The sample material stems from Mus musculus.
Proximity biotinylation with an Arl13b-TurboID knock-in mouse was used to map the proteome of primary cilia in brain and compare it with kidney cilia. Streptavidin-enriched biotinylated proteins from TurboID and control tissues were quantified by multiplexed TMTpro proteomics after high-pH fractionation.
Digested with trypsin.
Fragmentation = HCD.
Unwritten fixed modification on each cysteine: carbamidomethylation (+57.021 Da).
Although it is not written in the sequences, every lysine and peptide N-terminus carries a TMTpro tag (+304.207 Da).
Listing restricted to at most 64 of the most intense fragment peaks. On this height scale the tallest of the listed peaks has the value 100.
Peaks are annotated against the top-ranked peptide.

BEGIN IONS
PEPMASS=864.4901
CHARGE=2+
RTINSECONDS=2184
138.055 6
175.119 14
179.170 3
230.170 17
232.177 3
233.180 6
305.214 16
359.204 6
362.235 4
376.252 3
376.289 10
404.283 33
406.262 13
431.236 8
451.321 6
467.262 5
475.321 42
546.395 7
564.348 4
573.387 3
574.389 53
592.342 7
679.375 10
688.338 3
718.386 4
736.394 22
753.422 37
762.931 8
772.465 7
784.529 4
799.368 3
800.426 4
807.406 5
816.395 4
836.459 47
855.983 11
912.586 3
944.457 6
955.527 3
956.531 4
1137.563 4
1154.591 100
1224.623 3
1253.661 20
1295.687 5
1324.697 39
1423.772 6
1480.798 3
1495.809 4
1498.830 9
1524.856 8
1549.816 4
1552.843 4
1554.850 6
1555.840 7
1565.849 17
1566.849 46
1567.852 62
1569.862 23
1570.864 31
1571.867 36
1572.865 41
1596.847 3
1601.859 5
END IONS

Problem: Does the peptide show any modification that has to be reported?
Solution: No modification to report.

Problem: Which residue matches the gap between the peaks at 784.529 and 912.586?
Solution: The gap is 128.057, which matches glutamine (Q), residue mass 128.059.

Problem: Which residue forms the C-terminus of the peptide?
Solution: Arginine [R].

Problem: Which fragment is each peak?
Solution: y1 (175.119), y3 (431.236), y6 (688.338), y7 (816.395), y8 (944.457), y10 (1154.591), y11 (1253.661), y12 (1324.697), b1 (404.283), b2 (475.321), b3 (574.389), b5 (784.529), b6 (912.586), y7-NH3 (799.368), y10-NH3 (1137.563), a1 (376.289), a3 (546.395), precursor-NH3++ (855.983), internal PLQQ (467.262), intact tag (305.214)

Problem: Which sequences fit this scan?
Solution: VAVPLQQGAEQQR
Reliability: almost certain